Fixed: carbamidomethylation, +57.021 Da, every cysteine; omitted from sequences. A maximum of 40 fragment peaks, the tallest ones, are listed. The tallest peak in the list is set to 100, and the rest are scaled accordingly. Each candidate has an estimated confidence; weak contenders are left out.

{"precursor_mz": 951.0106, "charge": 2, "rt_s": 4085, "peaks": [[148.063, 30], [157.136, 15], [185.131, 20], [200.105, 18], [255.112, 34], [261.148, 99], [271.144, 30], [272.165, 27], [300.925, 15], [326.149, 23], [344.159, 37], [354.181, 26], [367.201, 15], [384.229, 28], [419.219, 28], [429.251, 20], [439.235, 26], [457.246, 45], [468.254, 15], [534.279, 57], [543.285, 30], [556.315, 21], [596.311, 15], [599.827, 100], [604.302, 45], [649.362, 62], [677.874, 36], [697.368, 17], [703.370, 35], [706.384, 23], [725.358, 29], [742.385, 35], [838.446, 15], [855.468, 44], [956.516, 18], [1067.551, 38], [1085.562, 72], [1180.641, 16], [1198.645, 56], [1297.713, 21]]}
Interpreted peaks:
- 148.06: y1
- 261.15: y2
- 419.22: y4
- 604.30: y7
- 703.37: y8
- 200.11: b2
- 271.14: b3
- 384.23: b4
- 742.39: b7
- 855.47: b8
- 956.52: b9
- 1085.56: b10
- 1198.65: b11
- 1297.71: b12
- 367.20: b4-NH3
- 468.25: b5-NH3
- 596.31: b6-NH3
- 725.36: b7-NH3
- 838.45: b8-NH3
- 1067.55: b10-H2O
- 1180.64: b11-H2O
- 157.14: int(AI-CO)
- 185.13: int(AI)
- 272.17: int(SAL)
Interpretation: QAAITQEITEIVGGASALE [99%]
Mods: none; Formula: C81H137N21O31; Calculated monoisotopic mass: 1899.9789 Da; Explained intensity: 57%; Bonds covered: 12 of 18; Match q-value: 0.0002; Precursor neutral mass: 1900.007 Da; Residues whose order the peaks leave open: Q1-A2, T5-E7, G13-A15, S16-A17

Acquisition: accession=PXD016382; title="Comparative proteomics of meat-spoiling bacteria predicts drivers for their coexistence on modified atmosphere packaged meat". Protease used: trypsin. Spectra were recorded on Q Exactive HF-X using HCD fragmentation.